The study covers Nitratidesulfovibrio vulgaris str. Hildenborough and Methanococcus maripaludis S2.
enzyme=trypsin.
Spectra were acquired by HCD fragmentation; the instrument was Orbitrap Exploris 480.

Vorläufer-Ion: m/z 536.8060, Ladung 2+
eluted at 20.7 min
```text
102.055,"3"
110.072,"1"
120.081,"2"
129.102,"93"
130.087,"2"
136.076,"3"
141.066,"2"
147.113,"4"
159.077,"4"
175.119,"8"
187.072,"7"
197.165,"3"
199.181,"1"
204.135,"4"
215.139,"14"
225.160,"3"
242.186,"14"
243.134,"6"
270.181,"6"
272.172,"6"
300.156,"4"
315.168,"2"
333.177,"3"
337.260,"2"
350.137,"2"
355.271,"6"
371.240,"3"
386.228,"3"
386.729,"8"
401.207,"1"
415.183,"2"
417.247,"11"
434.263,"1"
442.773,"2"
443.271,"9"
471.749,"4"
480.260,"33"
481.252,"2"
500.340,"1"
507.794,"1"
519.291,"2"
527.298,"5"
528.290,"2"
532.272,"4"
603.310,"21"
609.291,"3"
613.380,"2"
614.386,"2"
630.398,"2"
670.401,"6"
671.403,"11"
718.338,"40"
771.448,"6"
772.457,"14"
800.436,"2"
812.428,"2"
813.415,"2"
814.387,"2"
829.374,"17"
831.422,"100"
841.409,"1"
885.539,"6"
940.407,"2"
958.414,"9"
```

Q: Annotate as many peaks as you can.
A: 175.119 y1+, 417.247 y3+, 532.272 y4+, 603.310 y5+, 718.338 y6+, 831.422 y7+, 480.260 y8++, 242.186 b2+, 355.271 b3+, 813.415 y7-H2O+, 471.749 y8-NH3++, 225.160 b2-NH3+, 337.260 b3-H2O+, 528.290 prec-NH3++, 159.077 int DA-CO, 187.072 int DA, 215.139 int LE-CO, 243.134 int LE, 300.156 int LDA, 415.183 int LDAD, 102.055 imm(E)

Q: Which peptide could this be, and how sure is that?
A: LKLDADLER
Conf.: 99%

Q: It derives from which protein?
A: Large ribosomal subunit protein uL4 (rpl4, P60846, Methanococcus maripaludis), residues 162 to 170.